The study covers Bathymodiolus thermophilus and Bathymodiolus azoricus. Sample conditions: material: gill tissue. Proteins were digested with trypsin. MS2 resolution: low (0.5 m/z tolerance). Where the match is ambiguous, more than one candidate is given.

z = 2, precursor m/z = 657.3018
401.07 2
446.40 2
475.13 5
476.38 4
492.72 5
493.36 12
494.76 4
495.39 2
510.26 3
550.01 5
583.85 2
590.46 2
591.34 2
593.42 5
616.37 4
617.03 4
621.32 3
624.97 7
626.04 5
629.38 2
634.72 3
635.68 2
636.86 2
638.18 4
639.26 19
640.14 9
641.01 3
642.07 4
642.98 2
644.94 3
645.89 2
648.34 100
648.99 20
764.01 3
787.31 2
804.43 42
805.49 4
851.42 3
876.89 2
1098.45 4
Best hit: QSFM(ox)PNFNQGK (0.99)
Calculated mass: 1312.5870 Da; Precursor mass error: +1.5 ppm; Observed mass: 1312.589 Da
Ion assignments:
401.07 2 ?
446.40 2 y_4
475.13 5 ?
476.38 4 y_8^2
492.72 5 ?
493.36 12 b_4-NH3
494.76 4 ?
495.39 2 ?
510.26 3 b_4
550.01 5 y_9^2
583.85 2 ?
590.46 2 ?
591.34 2 ?
593.42 5 ?
616.37 4 ?
617.03 4 ?
621.32 3 ?
624.97 7 ?
626.04 5 ?
629.38 2 ?
634.72 3 ?
635.68 2 ?
636.86 2 ?
638.18 4 ?
639.26 19 ?
640.14 9 ?
641.01 3 ?
642.07 4 ?
642.98 2 ?
644.94 3 ?
645.89 2 ?
648.34 100 prec-H2O^2
648.99 20 ?
764.01 3 ?
787.31 2 ?
804.43 42 y_7
805.49 4 y_7 M+1
851.42 3 b_7-NH3
876.89 2 ?
1098.45 4 y_9